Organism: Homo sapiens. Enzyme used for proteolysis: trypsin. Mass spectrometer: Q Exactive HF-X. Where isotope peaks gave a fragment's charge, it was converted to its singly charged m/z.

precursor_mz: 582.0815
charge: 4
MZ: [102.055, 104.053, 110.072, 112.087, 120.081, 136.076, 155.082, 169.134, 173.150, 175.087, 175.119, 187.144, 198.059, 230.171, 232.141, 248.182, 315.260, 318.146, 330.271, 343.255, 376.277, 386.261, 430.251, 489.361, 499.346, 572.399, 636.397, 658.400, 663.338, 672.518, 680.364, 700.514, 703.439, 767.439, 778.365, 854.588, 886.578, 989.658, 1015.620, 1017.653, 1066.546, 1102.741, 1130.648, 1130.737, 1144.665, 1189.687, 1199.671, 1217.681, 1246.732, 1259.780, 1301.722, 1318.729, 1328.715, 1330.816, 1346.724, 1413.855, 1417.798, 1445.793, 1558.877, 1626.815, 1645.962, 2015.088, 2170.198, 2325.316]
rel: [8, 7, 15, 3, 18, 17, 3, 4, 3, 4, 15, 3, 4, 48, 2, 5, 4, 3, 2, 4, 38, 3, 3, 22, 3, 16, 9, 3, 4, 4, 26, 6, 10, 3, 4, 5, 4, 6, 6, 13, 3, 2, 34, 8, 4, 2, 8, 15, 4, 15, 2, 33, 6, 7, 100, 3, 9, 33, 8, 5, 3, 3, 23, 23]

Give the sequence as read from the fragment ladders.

Since the precursor at m/z 582.0815 has charge 4+, its neutral mass is 2324.297 Da.

Series: y; read from: C-terminus; start: water plus a proton (19.018):
y1 376.277: +357.259 = K(+229.16)
y2 489.361: +113.084 = L/I
y3 636.397: +147.036 = M(+15.99)
y4 767.439: +131.042 = M
Interval from the last y ion to the full peptide (MH+): 1557.87 = residues not identified by this step

b series, read from the N-terminus, beginning at a proton (1.007):
b? 886.578: +885.571 = residues not identified by this step
b? 1015.620: +129.042 = E
b? 1130.648: +115.028 = D
b? 1217.681: +87.033 = S
b? 1346.724: +129.043 = E
b? 1445.793: +99.069 = V
b? 1558.877: +113.084 = L/I

That gives [885.571 Da]EDSEVLMM[Oxidation]LK[TMT6plex]; these steps do not settle the rest. Each L may be isoleucine.

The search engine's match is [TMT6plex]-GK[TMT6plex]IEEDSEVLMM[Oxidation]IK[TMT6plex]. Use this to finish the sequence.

Gap 885.571 -> [TMT6plex]-GK[TMT6plex]IE (885.569)
Total: 2324.294 Da calculated, 2324.297 Da from the precursor.

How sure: 95%
Fragment matches:
| m/z | ion |
|---|---|
| 1346.72 | b8 |
| 230.17 | whole tag |
| 376.28 | y1 |
| 1130.65 | b6 |
| 1318.73 | a8 |
| 1445.79 | b9 |
| 2325.32 | precursor |
| 489.36 | y2 |
| 572.40 | y3-CH4SO |
| 1217.68 | b7 |
| 703.44 | y4-CH4SO |
| 636.40 | y3 |
| 1417.80 | a9 |
| 102.06 | imm. E |
| 1558.88 | b10 |
| 1199.67 | b7-H2O |
| 104.05 | imm. M |
| 1015.62 | b5 |
| 1328.72 | b8-H2O |
| 886.58 | b4 |
| 767.44 | y4 |
| 1189.69 | a7 |